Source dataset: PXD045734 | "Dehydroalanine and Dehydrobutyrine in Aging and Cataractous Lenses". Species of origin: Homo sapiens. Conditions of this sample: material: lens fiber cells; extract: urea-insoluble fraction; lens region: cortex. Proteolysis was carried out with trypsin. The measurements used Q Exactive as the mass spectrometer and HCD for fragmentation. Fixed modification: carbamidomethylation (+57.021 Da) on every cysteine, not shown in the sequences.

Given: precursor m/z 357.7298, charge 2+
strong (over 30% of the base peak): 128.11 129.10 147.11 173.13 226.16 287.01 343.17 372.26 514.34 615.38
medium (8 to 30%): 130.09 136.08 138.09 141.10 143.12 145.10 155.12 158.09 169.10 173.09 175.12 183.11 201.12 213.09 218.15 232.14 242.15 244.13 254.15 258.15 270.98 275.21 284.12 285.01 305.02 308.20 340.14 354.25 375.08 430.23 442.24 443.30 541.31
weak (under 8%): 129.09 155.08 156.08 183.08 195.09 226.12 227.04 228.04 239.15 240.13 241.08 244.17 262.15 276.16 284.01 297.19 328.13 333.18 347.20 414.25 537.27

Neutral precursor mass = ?
The m/z less the proton mass (1.00728), all multiplied by 2, is 713.445 Da.

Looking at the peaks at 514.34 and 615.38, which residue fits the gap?
Delta = 101.04; match: threonine (T) (residue mass 101.05).

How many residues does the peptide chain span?
The peptide is 7 residues long.

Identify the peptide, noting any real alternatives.
VTAAPKK
Confidence: 99%
Alternatives: n/a

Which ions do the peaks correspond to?
147.11 = y1, 275.21 = y2, 372.26 = y3, 443.30 = y4, 514.34 = y5, 615.38 = y6, 308.20 = y6^2, 201.12 = b2, 129.10 = y1-H2O, 130.09 = y1-NH3, 354.25 = y3-H2O, 183.11 = b2-H2O, 254.15 = b3-H2O, 173.13 = a2, 244.17 = a3, 226.12 = int(TAA-H2O), 240.13 = int(AAP), 244.13 = int(TAA), 297.19 = int(APK)

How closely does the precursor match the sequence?
m/z (calc) = 357.7291; error = +2.1 ppm.